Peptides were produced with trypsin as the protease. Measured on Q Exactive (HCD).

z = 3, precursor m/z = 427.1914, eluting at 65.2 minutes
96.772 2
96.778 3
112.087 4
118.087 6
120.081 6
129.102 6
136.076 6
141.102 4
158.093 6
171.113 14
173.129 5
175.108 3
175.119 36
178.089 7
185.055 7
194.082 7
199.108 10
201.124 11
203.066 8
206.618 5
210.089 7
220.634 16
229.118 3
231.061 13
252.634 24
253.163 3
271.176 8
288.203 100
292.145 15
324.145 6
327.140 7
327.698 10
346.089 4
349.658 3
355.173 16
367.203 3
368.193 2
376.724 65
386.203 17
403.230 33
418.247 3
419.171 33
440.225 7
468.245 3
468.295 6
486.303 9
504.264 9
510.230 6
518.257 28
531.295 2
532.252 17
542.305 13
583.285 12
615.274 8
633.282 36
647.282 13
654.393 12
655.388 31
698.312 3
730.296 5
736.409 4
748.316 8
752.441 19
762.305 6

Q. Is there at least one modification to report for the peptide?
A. Yes. Modification(s): oxidation on M1.

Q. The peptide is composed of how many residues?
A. 10 residues long.

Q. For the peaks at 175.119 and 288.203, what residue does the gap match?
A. Between the peaks lies a gap of 113.084, matching leucine or isoleucine (L/I), for which the residue mass is 113.084.

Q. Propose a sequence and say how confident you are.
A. M[Oxidation]RDLDDDDLR (0.99)

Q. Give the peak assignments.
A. 175.119 (y1+); 288.203 (y2+); 403.230 (y3+); 518.257 (y4+); 633.282 (y5+); 748.316 (y6+); 419.171 (b3+); 210.089 (b3++); 532.252 (b4+); 647.282 (b5+); 324.145 (b5++); 762.305 (b6+); 158.093 (y1-NH3+); 271.176 (y2-NH3+); 386.203 (y3-NH3+); 615.274 (y5-H2O+); 730.296 (y6-H2O+); 355.173 (b3-CH4SO+); 583.285 (b5-CH4SO+); 698.312 (b6-CH4SO+); 504.264 (a4+); 201.124 (internal DL-CO); 203.066 (internal DD-CO); 229.118 (internal DL); 231.061 (internal DD); 346.089 (internal DDD); 112.087 (imm R-NH3)

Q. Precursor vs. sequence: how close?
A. m/z calculated: 427.1910. Resulting error: +1.0 ppm.